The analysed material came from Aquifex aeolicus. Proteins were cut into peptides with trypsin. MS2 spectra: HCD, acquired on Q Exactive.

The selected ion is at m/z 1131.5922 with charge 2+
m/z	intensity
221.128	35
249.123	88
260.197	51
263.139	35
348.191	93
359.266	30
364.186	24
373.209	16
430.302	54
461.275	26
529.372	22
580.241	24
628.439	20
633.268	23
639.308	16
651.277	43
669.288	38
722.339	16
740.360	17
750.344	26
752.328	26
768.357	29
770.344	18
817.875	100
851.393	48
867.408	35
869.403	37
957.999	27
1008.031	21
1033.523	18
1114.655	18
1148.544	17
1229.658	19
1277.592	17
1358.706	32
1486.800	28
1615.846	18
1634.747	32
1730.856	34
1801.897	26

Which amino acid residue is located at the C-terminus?
K, lysine.

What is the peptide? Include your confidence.
  TFVLADEKEDELEDVVAVLK | near certain

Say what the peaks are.
- 260.197: y(2)
- 359.266: y(3)
- 430.302: y(4)
- 529.372: y(5)
- 628.439: y(6)
- 1229.658: y(11)
- 1358.706: y(12)
- 1486.800: y(13)
- 1615.846: y(14)
- 1730.856: y(15)
- 1801.897: y(16)
- 957.999: y(17)^2
- 249.123: b(2)
- 348.191: b(3)
- 461.275: b(4)
- 1033.523: b(9)
- 1148.544: b(10)
- 1277.592: b(11)
- 1634.747: b(14)
- 817.875: b(14)^2
- 867.408: b(15)^2
- 221.128: a(2)

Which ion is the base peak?
The ion b(14)^2 accounts for m/z 817.875: the first 14 residues (TFVLADEKEDELED), charge 2+.

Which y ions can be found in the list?
y2, y3, y4, y5, y6, y11, y12, y13, y14, y15, y16 and y17.